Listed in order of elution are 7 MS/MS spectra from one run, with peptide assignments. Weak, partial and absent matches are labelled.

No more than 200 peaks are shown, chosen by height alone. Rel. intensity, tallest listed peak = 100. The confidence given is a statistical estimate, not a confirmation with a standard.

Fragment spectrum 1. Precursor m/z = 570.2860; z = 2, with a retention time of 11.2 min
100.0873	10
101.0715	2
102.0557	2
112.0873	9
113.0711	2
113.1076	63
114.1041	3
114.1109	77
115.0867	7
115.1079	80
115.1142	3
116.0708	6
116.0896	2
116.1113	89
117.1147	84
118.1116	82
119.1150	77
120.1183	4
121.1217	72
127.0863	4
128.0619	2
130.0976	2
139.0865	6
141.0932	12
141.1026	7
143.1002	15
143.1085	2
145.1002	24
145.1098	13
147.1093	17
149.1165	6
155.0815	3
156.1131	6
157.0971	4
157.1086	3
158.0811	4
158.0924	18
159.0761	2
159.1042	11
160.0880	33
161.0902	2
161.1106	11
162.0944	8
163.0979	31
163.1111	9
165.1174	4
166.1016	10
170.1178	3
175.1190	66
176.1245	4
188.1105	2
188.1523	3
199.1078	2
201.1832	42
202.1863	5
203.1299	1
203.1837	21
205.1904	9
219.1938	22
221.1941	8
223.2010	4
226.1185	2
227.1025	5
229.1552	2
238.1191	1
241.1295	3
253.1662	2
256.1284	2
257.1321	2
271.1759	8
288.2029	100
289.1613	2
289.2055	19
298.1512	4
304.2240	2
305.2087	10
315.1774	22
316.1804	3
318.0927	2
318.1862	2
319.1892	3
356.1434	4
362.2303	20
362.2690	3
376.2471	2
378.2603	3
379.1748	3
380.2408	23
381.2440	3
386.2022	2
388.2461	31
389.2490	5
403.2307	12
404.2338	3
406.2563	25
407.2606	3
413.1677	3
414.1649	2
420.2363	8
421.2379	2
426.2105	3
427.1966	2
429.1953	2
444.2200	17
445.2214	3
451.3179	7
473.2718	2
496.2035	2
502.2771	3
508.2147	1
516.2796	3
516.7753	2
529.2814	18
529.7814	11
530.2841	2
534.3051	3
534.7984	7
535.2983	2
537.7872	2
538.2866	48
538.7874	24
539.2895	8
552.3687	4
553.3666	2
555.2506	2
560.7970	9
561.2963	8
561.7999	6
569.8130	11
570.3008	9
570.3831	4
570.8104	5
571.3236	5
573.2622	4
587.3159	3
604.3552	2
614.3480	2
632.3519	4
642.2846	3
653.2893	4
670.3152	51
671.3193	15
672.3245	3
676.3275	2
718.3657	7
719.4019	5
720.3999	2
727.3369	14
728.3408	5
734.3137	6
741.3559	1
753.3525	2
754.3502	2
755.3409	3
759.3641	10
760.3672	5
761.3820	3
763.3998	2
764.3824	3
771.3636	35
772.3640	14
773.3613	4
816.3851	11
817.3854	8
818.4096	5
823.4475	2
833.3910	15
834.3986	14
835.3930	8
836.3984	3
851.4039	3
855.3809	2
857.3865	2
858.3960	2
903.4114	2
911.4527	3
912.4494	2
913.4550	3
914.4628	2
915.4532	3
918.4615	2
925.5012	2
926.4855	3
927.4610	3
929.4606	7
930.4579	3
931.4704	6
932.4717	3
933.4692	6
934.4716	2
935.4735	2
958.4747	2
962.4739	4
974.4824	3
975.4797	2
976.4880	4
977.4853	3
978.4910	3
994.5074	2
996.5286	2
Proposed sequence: (+304.21)-TPEEGM(+15.99)R 0.55; else another sequence or form 0.45
Labelled peaks: 102.0557 imm E, 112.0873 imm R-NH3, 113.1076 reporter ion, 114.1041 reporter ion, 114.1109 reporter ion, 115.1079 reporter ion, 115.1142 reporter ion, 116.1113 reporter ion, 117.1147 reporter ion, 118.1116 reporter ion, 119.1150 reporter ion, 120.1183 reporter ion, 121.1217 reporter ion, 157.1086 y1-H2O, 158.0924 y1-NH3, 175.1190 y1, 176.1245 y1 iso1, 305.2087 cleaved tag, 315.1774 y3-CH4SO, 316.1804 y3-CH4SO iso1, 378.2603 a1, 379.1748 y3, 406.2563 b1, 407.2606 b1 iso1, 444.2200 y4-CH4SO, 445.2214 y4-CH4SO iso1, 508.2147 y4, 538.2866 precursor-CH4SO(2+), 538.7874 precursor-CH4SO(2+) iso1, 539.2895 precursor-CH4SO(2+) iso2, 573.2622 y5-CH4SO, 604.3552 a3, 614.3480 b3-H2O, 632.3519 b3, 670.3152 y6-CH4SO, 671.3193 y6-CH4SO iso1, 672.3245 y6-CH4SO iso2, 734.3137 y6, 761.3820 b4, 818.4096 b5

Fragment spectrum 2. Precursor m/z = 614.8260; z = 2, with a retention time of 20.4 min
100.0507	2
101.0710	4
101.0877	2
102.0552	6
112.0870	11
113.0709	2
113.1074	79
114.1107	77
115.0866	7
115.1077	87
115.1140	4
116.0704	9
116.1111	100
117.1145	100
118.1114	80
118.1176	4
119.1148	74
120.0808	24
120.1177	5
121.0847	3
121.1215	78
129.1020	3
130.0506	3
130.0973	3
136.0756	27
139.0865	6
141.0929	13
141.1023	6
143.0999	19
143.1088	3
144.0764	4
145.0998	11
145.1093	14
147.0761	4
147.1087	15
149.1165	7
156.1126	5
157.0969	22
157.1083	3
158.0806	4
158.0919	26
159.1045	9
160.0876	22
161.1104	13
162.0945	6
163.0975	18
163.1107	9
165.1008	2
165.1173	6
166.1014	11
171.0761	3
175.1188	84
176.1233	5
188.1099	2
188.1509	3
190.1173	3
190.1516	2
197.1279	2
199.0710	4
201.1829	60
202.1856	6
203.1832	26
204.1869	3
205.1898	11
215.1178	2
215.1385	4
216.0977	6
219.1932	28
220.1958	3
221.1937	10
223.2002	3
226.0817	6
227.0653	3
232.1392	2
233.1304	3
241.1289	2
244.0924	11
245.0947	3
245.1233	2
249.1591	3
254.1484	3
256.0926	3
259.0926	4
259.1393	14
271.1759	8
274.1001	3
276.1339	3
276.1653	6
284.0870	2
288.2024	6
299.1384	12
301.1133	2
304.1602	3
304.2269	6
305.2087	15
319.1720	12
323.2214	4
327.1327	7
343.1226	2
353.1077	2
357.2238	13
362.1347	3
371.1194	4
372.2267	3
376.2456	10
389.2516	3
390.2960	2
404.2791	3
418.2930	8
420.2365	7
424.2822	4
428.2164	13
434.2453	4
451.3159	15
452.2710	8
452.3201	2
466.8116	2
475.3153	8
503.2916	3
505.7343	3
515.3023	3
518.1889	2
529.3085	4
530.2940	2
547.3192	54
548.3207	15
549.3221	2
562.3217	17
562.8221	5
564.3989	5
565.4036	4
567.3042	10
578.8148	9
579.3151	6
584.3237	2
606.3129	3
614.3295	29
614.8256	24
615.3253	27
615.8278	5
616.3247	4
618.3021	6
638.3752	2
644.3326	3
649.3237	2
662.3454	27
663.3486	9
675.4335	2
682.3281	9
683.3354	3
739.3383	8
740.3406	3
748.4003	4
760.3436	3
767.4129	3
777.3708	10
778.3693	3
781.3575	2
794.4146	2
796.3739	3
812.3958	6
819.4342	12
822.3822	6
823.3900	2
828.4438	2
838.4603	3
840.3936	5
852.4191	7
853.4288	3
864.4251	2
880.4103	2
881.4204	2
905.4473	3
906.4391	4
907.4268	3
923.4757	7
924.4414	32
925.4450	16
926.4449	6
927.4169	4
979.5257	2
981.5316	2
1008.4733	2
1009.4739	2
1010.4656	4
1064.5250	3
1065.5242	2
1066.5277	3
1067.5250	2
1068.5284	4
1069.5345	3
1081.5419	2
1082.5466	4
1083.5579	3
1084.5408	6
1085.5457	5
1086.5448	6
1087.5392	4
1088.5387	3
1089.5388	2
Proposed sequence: (+304.21)-FDDGTITR 0.80; else another sequence or form 0.20
Labelled peaks: 112.0870 imm R-NH3, 113.1074 reporter ion, 114.1107 reporter ion, 115.1077 reporter ion, 115.1140 reporter ion, 116.1111 reporter ion, 117.1145 reporter ion, 118.1114 reporter ion, 118.1176 reporter ion, 119.1148 reporter ion, 120.1177 reporter ion, 121.1215 reporter ion, 157.1083 y1-H2O, 158.0919 y1-NH3, 175.1188 y1, 176.1233 y1 iso1, 256.0926 internal DGT-H2O, 259.1393 y2-NH3, 274.1001 internal DGT, 276.1653 y2, 305.2087 cleaved tag, 372.2267 y3-NH3, 389.2516 y3, 424.2822 a1, 452.2710 b1, 529.3085 y5-H2O, 530.2940 y5-NH3, 547.3192 y5, 548.3207 y5 iso1, 549.3221 y5 iso2, 567.3042 b2, 606.3129 precursor-NH3(2+), 614.8256 precursor(2+), 615.3253 precursor(2+) iso1, 615.8278 precursor(2+) iso2, 616.3247 precursor(2+) iso3, 644.3326 y6-H2O, 662.3454 y6, 663.3486 y6 iso1, 682.3281 b3, 683.3354 b3 iso1, 760.3436 y7-NH3, 777.3708 y7, 778.3693 y7 iso1, 822.3822 b5-H2O, 823.3900 b5-H2O iso1, 840.3936 b5

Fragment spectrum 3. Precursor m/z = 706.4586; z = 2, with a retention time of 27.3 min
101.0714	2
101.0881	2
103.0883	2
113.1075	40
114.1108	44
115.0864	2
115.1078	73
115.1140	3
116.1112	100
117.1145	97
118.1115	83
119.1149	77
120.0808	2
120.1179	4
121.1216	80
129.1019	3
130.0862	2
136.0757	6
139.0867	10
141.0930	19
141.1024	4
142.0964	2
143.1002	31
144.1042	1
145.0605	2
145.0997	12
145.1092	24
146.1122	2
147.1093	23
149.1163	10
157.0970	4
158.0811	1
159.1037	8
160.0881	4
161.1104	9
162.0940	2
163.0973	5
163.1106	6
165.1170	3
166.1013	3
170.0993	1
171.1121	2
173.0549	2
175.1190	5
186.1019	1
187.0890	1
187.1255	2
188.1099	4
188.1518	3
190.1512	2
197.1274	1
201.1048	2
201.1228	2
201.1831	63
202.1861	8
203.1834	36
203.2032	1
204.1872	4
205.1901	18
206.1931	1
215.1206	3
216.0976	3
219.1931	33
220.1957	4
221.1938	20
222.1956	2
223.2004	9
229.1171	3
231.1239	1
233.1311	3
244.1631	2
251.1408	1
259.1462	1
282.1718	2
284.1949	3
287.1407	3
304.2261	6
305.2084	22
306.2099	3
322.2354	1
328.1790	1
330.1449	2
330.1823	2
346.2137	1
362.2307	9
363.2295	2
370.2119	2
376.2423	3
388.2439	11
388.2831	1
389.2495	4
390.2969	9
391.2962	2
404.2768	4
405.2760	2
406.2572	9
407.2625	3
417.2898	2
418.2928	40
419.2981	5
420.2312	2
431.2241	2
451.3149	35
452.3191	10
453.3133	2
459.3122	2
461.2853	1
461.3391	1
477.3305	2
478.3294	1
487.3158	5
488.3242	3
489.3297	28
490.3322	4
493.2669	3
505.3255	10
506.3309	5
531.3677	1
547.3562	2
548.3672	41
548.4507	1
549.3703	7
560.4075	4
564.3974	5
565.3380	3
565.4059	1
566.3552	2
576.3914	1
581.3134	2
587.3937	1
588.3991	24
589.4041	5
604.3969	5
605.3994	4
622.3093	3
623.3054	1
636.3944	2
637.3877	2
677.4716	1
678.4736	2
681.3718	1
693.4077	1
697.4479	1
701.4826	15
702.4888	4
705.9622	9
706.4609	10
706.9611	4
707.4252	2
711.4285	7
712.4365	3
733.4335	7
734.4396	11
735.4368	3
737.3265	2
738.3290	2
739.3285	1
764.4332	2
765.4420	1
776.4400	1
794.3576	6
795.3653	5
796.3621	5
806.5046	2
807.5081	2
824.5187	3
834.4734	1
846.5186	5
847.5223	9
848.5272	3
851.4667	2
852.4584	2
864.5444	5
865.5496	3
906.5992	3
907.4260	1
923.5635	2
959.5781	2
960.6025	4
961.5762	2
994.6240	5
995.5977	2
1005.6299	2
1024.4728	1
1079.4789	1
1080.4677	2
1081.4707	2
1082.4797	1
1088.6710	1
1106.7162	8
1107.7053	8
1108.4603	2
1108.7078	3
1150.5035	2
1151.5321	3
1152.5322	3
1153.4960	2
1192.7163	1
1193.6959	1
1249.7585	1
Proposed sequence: (+304.21)-IAVIYPK(+304.21) 0.75; else another sequence or form 0.25
Labelled peaks: 113.1075 reporter ion, 114.1108 reporter ion, 115.1078 reporter ion, 115.1140 reporter ion, 116.1112 reporter ion, 117.1145 reporter ion, 118.1115 reporter ion, 119.1149 reporter ion, 120.1179 reporter ion, 121.1216 reporter ion, 136.0757 imm Y, 284.1949 internal AVI, 305.2084 cleaved tag, 306.2099 cleaved tag iso1, 390.2969 a1, 391.2962 a1 iso1, 418.2928 b1, 419.2981 b1 iso1, 451.3149 y1, 452.3191 y1 iso1, 461.3391 a2, 489.3297 b2, 490.3322 b2 iso1, 548.3672 y2, 549.3703 y2 iso1, 560.4075 a3, 588.3991 b3, 589.4041 b3 iso1, 697.4479 precursor-H2O(2+), 701.4826 b4, 702.4888 b4 iso1, 706.4609 precursor(2+), 706.9611 precursor(2+) iso1, 711.4285 y3, 712.4365 y3 iso1, 806.5046 y4-H2O, 824.5187 y4, 864.5444 b5, 865.5496 b5 iso1, 994.6240 y6

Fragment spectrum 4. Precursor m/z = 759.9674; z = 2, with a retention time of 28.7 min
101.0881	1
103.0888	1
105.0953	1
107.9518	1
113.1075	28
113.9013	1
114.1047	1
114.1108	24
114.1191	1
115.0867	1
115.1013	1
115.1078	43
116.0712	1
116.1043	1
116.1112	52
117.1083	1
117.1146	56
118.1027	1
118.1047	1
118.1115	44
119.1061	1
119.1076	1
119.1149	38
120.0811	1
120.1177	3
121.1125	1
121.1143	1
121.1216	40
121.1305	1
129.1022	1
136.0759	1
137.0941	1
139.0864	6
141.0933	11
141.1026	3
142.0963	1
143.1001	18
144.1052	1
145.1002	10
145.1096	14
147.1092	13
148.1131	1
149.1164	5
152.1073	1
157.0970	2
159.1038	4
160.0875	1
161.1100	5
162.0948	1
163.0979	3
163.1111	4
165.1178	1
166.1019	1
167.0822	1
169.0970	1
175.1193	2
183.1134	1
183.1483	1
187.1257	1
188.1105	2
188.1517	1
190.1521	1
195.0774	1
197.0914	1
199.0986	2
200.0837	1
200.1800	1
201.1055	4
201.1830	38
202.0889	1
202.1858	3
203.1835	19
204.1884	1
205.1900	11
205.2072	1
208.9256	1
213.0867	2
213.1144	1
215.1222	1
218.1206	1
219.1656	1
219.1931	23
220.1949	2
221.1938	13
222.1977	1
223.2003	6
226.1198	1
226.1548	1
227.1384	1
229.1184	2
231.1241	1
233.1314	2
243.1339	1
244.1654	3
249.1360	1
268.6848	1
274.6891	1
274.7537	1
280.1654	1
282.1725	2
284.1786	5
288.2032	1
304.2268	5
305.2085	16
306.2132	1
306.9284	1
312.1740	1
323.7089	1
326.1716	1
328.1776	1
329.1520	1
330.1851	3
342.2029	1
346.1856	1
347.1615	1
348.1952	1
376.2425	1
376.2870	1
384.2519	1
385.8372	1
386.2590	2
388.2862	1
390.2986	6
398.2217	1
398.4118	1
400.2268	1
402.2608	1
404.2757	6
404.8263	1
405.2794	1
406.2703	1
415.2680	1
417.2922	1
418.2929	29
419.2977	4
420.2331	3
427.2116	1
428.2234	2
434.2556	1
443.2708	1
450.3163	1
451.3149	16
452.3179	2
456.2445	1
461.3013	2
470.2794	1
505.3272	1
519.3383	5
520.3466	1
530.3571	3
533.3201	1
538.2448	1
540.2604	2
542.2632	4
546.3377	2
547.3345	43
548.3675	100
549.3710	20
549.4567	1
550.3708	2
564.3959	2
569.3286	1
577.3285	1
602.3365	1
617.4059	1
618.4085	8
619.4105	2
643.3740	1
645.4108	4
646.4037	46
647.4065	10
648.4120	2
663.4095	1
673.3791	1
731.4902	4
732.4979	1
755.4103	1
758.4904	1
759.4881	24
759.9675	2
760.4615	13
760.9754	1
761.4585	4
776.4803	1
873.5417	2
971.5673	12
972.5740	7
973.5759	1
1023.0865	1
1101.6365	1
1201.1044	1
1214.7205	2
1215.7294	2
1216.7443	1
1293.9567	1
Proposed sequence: (+304.21)-LEVIPDPK(+304.21) 0.50; else another sequence or form 0.50
Labelled peaks: 113.1075 reporter ion, 114.1047 reporter ion, 114.1108 reporter ion, 114.1191 reporter ion, 115.1013 reporter ion, 115.1078 reporter ion, 116.1043 reporter ion, 116.1112 reporter ion, 117.1083 reporter ion, 117.1146 reporter ion, 118.1027 reporter ion, 118.1047 reporter ion, 118.1115 reporter ion, 119.1061 reporter ion, 119.1076 reporter ion, 119.1149 reporter ion, 120.1177 reporter ion, 121.1125 reporter ion, 121.1143 reporter ion, 121.1216 reporter ion, 213.0867 internal PD, 229.1184 internal EV, 305.2085 cleaved tag, 306.2132 cleaved tag iso1, 326.1716 internal IPD, 342.2029 internal EVI, 390.2986 a1, 418.2929 b1, 419.2977 b1 iso1, 451.3149 y1, 452.3179 y1 iso1, 519.3383 a2, 520.3466 a2 iso1, 530.3571 y2-H2O, 547.3345 b2, 548.3675 y2, 549.3710 y2 iso1, 550.3708 y2 iso2, 618.4085 a3, 619.4105 a3 iso1, 646.4037 b3, 647.4065 b3 iso1, 648.4120 b3 iso2, 759.9675 precursor(2+), 971.5673 b6, 972.5740 b6 iso1, 973.5759 b6 iso2, 1101.6365 y7

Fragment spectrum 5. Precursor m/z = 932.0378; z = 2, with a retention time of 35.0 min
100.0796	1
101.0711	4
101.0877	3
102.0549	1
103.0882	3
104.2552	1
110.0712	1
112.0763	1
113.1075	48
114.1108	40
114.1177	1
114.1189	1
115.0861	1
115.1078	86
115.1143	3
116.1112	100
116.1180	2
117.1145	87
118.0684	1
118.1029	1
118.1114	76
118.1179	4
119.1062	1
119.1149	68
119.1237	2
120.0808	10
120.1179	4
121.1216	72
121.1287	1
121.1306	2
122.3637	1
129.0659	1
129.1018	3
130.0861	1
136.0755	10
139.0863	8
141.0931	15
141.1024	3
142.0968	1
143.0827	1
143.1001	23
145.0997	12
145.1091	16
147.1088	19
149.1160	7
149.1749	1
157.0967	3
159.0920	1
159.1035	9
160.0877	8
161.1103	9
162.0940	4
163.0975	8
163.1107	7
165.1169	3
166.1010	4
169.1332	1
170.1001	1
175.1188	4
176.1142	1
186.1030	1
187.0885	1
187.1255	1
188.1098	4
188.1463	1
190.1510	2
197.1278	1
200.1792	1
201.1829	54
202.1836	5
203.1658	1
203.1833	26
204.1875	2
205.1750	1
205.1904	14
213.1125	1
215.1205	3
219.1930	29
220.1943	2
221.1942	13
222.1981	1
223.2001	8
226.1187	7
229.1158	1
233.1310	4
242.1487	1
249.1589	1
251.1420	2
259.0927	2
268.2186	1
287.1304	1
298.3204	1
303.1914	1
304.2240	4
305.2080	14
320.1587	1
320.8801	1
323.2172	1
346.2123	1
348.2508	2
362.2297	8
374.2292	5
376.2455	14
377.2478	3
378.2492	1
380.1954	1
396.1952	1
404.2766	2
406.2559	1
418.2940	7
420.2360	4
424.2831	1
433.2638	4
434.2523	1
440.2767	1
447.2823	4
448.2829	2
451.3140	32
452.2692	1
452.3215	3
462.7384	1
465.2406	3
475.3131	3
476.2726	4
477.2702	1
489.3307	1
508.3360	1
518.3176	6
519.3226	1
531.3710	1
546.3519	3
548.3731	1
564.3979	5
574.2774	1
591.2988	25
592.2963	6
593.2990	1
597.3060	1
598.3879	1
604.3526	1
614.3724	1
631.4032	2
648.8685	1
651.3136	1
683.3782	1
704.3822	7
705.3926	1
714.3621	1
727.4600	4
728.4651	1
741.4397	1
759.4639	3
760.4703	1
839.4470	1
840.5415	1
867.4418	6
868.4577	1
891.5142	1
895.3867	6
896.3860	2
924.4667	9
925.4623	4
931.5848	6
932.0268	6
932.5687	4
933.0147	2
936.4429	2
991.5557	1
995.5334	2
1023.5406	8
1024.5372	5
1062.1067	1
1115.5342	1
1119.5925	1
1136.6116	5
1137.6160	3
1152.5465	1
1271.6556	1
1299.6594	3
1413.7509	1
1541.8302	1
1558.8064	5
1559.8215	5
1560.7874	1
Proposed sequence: (+304.21)-GNDIYGVIYLK(+304.21) 0.98
PTMs: an iTRAQ 8-plex tag on the N-terminus and an iTRAQ 8-plex tag on K11 | Calculated mass: 1862.0763 Da | Share of listed intensity explained: 58%
Labelled peaks: 113.1075 reporter ion, 114.1108 reporter ion, 114.1177 reporter ion, 114.1189 reporter ion, 115.1078 reporter ion, 115.1143 reporter ion, 116.1112 reporter ion, 116.1180 reporter ion, 117.1145 reporter ion, 118.1029 reporter ion, 118.1114 reporter ion, 118.1179 reporter ion, 119.1062 reporter ion, 119.1149 reporter ion, 120.1179 reporter ion, 121.1216 reporter ion, 136.0755 imm Y, 305.2080 cleaved tag, 320.1587 internal YGV, 362.2297 b1, 451.3140 y1, 452.3215 y1 iso1, 476.2726 b2, 564.3979 y2, 574.2774 b3-NH3, 591.2988 b3, 704.3822 b4, 727.4600 y3, 728.4651 y3 iso1, 839.4470 a5, 840.5415 y4, 867.4418 b5, 924.4667 b6, 925.4623 b6 iso1, 995.5334 a7, 1023.5406 b7, 1024.5372 b7 iso1, 1119.5925 b8-NH3, 1136.6116 b8, 1137.6160 b8 iso1

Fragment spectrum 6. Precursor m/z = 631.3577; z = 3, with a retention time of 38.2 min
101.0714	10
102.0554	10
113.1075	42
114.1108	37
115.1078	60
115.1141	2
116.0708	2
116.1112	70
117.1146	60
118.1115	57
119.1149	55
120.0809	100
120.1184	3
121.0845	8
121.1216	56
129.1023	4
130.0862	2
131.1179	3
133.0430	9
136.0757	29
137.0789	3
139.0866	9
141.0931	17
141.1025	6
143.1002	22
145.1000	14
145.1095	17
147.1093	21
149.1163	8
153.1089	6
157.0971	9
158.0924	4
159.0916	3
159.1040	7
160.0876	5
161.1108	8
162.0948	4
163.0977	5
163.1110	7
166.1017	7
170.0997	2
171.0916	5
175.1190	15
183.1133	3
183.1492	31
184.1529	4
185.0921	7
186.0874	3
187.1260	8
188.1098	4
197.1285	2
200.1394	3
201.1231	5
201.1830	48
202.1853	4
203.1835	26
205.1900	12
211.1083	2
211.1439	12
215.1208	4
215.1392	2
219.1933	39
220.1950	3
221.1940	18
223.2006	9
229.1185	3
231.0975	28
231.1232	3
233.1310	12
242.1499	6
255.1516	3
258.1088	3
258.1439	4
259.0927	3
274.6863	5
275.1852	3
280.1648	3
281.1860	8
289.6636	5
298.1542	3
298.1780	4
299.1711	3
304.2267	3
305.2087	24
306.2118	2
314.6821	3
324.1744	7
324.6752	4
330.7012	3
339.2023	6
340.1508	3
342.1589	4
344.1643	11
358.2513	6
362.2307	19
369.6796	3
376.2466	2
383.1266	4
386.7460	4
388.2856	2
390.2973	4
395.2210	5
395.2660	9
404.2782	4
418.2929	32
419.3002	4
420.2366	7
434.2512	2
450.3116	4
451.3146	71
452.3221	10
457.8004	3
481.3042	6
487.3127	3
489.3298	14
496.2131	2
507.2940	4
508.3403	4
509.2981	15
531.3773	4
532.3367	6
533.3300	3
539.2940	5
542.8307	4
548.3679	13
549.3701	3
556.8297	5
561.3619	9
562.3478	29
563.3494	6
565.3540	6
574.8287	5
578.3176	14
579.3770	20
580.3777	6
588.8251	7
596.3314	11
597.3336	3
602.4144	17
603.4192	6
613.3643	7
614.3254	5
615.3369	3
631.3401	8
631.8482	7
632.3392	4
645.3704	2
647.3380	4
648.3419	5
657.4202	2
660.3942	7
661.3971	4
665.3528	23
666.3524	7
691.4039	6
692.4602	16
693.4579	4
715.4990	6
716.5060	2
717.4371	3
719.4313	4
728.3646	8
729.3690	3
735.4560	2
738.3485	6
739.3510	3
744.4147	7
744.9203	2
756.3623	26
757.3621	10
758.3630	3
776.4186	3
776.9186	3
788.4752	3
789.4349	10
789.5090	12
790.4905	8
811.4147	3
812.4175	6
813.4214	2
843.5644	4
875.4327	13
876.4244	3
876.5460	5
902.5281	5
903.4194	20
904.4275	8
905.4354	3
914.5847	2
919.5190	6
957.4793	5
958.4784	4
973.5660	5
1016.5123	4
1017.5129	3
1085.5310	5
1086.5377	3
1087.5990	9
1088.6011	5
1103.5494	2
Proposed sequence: (+304.21)-GFSC(+57.02)FLSPLQK(+304.21) 0.99
PTMs: an iTRAQ 8-plex tag on the N-terminus, carbamidomethylation on C4 and an iTRAQ 8-plex tag on K11 | Calculated mass: 1891.0487 Da | Share of listed intensity explained: 43%
Labelled peaks: 101.0714 imm Q, 113.1075 reporter ion, 114.1108 reporter ion, 115.1078 reporter ion, 115.1141 reporter ion, 116.1112 reporter ion, 117.1146 reporter ion, 118.1115 reporter ion, 119.1149 reporter ion, 120.1184 reporter ion, 121.1216 reporter ion, 133.0430 imm C(cam), 305.2087 cleaved tag, 306.2118 cleaved tag iso1, 339.2023 internal PLQ, 362.2307 b1, 386.7460 y4-NH3(2+), 395.2660 y4(2+), 451.3146 y1, 452.3221 y1 iso1, 481.3042 a2, 509.2981 b2, 561.3619 y2-H2O, 562.3478 y2-NH3, 563.3494 y2-NH3 iso1, 578.3176 b3-H2O, 579.3770 y2, 580.3777 y2 iso1, 596.3314 b3, 597.3336 b3 iso1, 692.4602 y3, 693.4579 y3 iso1, 728.3646 a4, 729.3690 a4 iso1, 738.3485 b4-H2O, 739.3510 b4-H2O iso1, 756.3623 b4, 757.3621 b4 iso1, 758.3630 b4 iso2, 789.5090 y4, 875.4327 a5, 876.5460 y5, 903.4194 b5, 904.4275 b5 iso1, 905.4354 b5 iso2, 1016.5123 b6, 1017.5129 b6 iso1, 1085.5310 b7-H2O, 1086.5377 b7-H2O iso1, 1103.5494 b7

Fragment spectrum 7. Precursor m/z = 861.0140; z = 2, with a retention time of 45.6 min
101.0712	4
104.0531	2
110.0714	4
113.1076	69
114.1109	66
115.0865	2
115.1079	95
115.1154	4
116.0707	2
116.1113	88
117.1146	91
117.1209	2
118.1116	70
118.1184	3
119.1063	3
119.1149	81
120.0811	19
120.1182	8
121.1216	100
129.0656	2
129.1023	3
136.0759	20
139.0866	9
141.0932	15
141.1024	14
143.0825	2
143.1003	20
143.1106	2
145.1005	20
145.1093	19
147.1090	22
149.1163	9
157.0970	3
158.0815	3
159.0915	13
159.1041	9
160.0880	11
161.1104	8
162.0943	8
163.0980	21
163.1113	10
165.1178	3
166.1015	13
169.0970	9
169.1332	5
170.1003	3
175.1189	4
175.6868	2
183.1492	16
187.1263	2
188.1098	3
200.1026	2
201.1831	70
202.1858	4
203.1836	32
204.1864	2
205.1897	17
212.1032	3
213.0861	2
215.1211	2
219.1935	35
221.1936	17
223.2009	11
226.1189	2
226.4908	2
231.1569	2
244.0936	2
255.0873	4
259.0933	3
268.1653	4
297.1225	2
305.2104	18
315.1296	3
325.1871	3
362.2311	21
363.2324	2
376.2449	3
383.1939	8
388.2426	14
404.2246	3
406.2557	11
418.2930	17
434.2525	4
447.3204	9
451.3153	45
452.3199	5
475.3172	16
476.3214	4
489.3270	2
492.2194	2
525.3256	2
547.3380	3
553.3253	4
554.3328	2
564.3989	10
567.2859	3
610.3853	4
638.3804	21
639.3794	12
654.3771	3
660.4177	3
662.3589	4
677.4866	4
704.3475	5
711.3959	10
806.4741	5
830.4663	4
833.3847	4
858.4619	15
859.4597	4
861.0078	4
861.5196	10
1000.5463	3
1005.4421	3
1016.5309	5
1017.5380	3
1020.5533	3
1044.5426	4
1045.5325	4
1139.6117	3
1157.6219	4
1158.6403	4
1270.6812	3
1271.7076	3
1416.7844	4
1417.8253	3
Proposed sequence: (+304.21)-TFTGFWLLK(+304.21) 0.95
PTMs: an iTRAQ 8-plex tag on the N-terminus and an iTRAQ 8-plex tag on K9 | Calculated mass: 1720.0173 Da | Share of listed intensity explained: 53%
Labelled peaks: 113.1076 reporter ion, 114.1109 reporter ion, 115.1079 reporter ion, 115.1154 reporter ion, 116.1113 reporter ion, 117.1146 reporter ion, 117.1209 reporter ion, 118.1116 reporter ion, 118.1184 reporter ion, 119.1063 reporter ion, 119.1149 reporter ion, 120.1182 reporter ion, 121.1216 reporter ion, 159.0915 imm W, 305.2104 cleaved tag, 406.2557 b1, 451.3153 y1, 452.3199 y1 iso1, 525.3256 a2, 553.3253 b2, 554.3328 b2 iso1, 564.3989 y2, 654.3771 b3, 677.4866 y3, 711.3959 b4, 830.4663 a5, 858.4619 b5, 859.4597 b5 iso1, 861.0078 precursor(2+), 1044.5426 b6, 1139.6117 b7-H2O, 1157.6219 b7

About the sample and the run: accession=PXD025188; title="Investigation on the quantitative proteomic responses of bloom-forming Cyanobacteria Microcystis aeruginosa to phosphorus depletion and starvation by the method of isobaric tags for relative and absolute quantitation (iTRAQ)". The sample was prepared from Microcystis aeruginosa. The study asks how phosphorus limitation changes the proteome of the bloom-forming cyanobacterium Microcystis aeruginosa FACHB-905 and its microcystin production. Cultures were grown for 7 days at 5.4, 0.054 or 0 mg/L phosphorus, and biological replicates were combined in one 8-plex iTRAQ experiment. The runs are the 15 SCX fractions of that single labelled mixture. Protein cleavage by trypsin. Fragmentation: HCD; instrument: Q Exactive HF.